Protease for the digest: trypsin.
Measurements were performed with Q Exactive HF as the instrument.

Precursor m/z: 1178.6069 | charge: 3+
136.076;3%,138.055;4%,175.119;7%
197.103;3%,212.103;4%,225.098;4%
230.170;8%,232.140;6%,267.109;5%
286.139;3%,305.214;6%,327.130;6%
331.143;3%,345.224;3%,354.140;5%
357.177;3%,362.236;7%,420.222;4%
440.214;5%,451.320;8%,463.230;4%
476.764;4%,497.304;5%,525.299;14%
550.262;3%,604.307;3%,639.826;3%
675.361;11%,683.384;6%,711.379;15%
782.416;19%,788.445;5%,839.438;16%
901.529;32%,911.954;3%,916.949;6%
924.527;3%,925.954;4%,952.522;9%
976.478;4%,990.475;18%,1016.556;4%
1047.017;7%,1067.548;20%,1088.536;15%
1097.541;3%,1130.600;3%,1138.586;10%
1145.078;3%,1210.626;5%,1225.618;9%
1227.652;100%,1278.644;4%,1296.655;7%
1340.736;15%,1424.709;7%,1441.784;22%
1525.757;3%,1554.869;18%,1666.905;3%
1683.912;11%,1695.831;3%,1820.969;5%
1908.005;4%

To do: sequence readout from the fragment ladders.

The 3+ precursor ion, m/z 1178.6069, has neutral mass 3532.799 Da.

y ladder from the C-terminus, baseline water + proton = 19.018:
y1 175.119: +156.101 = R
y2 232.140: +57.021 = G
y3 345.224: +113.084 = L/I
y 675.361: +330.137 = a stretch that the mass alone does not identify
y 788.445: +113.084 = L/I
y 901.529: +113.084 = L/I
y 1016.556: +115.027 = D
y 1130.600: +114.044 = N
y 1227.652: +97.052 = P
y 1340.736: +113.084 = L/I
y 1441.784: +101.048 = T
y 1554.869: +113.085 = L/I
y 1683.912: +129.043 = E
y 1820.969: +137.057 = H
y 1908.005: +87.036 = S
Delta (MH+ - last y): 1625.80 = a stretch that the mass alone does not identify

The b ions, taken from the N-terminus, build up from a proton (1.007):
b1 362.236: +361.229 = G with the terminal +304.21
b2 525.299: +163.063 = Y
b3 711.379: +186.080 = W
b4 782.416: +71.037 = A
b5 839.438: +57.022 = G
b6 952.522: +113.084 = L/I
b7 1067.548: +115.026 = D
b8 1138.586: +71.038 = A
b9 1225.618: +87.032 = S
b10 1296.655: +71.037 = A
b11 1424.709: +128.054 = Q
b12 1525.757: +101.048 = T

Across the two ladders, b 1525.757 to the complement of y 1908.005: 101.05 = T

The steps fix [+304.2071]-GYWAGLDASAQTTSHELTLPNDLL[gap 330.137]LGR, where a mass stands for residues that they leave open. L = Leu or Ile.

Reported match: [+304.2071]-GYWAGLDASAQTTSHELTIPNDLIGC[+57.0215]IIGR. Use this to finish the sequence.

GC[+57.0215]I weighs 330.136, for the gap of 330.137.
Total: 3532.795 Da calculated, 3532.799 Da from the precursor.

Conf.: almost certain
Peak identities:
1227.652 → y11
901.529 → y8
1441.784 → y13
1067.548 → b7
782.416 → b4
1554.869 → y14
990.475 → b16^2+
839.438 → b5
1088.536 → b18-H2O^2+
711.379 → b3
1340.736 → y12
525.299 → b2
1683.912 → y15
675.361 → y6
1138.586 → b8
952.522 → b6
1225.618 → b9
1047.017 → b17^2+
362.236 → b1
175.119 → y1
1296.655 → b10
1424.709 → b11
305.214 → intact tag
916.949 → b15-H2O^2+
232.140 → y2
327.130 → internal PND
683.384 → a3
1210.626 → y11-NH3
497.304 → a2
267.109 → internal HE
440.214 → internal IPND
788.445 → y7
354.140 → internal SHE
1820.969 → y16
1908.005 → y17
1016.556 → y9
225.098 → internal SH
925.954 → b15^2+
212.103 → internal PN
1278.644 → b10-H2O
1097.541 → b18^2+
1130.600 → y10
1525.757 → b12
331.143 → internal IGC[+57.0215]
1145.078 → b19-H2O^2+
286.139 → internal GLD
1695.831 → b14-H2O
136.076 → immonium Y
357.177 → internal AGLD
197.103 → internal SH-CO
345.224 → y3
924.527 → a6